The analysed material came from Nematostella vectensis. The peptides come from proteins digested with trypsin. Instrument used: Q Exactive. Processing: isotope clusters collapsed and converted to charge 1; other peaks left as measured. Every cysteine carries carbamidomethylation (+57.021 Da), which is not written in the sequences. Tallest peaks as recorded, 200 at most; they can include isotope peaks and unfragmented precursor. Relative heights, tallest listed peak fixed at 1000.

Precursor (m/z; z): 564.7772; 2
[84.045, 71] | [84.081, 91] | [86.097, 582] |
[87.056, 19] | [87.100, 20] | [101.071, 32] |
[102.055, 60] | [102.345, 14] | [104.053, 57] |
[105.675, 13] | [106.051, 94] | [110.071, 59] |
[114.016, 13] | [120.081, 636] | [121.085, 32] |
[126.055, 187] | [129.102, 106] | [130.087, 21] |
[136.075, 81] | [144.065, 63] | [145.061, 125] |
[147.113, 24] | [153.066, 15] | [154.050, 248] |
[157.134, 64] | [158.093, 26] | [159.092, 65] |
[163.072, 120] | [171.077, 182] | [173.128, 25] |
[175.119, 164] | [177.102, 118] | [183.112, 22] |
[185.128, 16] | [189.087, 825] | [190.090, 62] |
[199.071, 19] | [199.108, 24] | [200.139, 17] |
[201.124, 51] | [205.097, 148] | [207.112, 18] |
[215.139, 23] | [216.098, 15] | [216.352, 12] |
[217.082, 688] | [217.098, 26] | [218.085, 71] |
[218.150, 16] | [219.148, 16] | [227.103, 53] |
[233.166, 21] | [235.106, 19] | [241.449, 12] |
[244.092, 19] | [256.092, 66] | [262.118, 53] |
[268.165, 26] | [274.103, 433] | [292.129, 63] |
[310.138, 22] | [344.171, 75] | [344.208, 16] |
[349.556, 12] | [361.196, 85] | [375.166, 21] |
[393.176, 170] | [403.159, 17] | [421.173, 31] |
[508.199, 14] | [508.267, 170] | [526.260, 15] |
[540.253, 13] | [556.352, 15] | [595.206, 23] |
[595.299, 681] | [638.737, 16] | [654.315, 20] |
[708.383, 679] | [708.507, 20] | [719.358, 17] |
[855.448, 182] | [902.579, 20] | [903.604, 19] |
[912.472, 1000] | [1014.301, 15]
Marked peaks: 175.119 (y1); 361.196 (y2); 508.267 (y3); 595.299 (y4); 708.383 (y5); 855.448 (y6); 912.472 (y7); 217.082 (b2); 274.103 (b3); 421.173 (b4); 158.093 (y1-NH3); 344.171 (y2-NH3); 199.071 (b2-H2O); 256.092 (b3-H2O); 403.159 (b4-H2O); 189.087 (a2); 393.176 (a4); 173.128 (int. LS-CO); 177.102 (int. GF-CO); 183.112 (int. LS-H2O); 201.124 (int. LS); 205.097 (int. GF); 207.112 (int. SF-CO); 217.098 (int. SF-H2O); 235.106 (int. SF); 84.045 (E-H2O immonium); 86.097 (L/I immonium); 102.055 (E immonium); 120.081 (F immonium); 159.092 (W immonium); 87.100 (L/I immonium iso1); 121.085 (F immonium iso1); 190.090 (a2 iso1); 218.085 (b2 iso1)
Proposed sequence: SEGFLSFWR
Confidence: 0.99
Other possibilities: none found
Error: -0.1 ppm
Bond coverage: 7 of 8
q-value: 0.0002
From protein: ADP/ATP translocase (NEMVEDRAFT_v1g239511, A7RN38)
Organism: Nematostella vectensis
Order not fixed by the main ion series: S1-E2